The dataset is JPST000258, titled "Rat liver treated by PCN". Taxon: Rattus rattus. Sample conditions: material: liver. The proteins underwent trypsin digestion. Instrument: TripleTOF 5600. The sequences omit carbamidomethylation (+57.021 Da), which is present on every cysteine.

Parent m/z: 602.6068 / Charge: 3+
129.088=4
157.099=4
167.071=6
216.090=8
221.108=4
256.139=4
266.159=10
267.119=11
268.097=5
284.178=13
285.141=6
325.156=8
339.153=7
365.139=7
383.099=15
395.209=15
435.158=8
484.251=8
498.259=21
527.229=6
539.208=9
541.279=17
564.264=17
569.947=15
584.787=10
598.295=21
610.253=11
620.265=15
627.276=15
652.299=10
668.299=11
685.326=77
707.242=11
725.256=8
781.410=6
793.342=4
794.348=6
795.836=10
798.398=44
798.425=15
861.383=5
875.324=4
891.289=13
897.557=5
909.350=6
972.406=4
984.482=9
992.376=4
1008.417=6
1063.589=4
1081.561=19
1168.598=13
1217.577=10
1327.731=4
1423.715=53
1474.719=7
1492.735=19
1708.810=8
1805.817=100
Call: TNS[Phospho]PSASPSVLSNAEHK
Reliability: 0.80
Competing matches: T[Phospho]NSPSASPSVLSNAEHK (confidence 0.15)
The doubt is over which residue is modified.
Explained peaks (first sequence): 266.16: y2-H2O+, 383.10: b3+, 395.21: y3-H2O+, 484.25: y4+, 541.28: y10++, 569.95: precursor-H3PO4+++, 598.30: y5+, 627.28: b7-H3PO4+, 668.30: y6-NH3+, 685.33: y6+, 707.24: b7-H2O+, 725.26: b7+, 798.40: y7+, 909.35: b9+, 1008.42: b10+, 1081.56: y10+, 1168.60: y11+, 1423.72: y14+, 1492.74: y15-H3PO4+, 1805.82: precursor+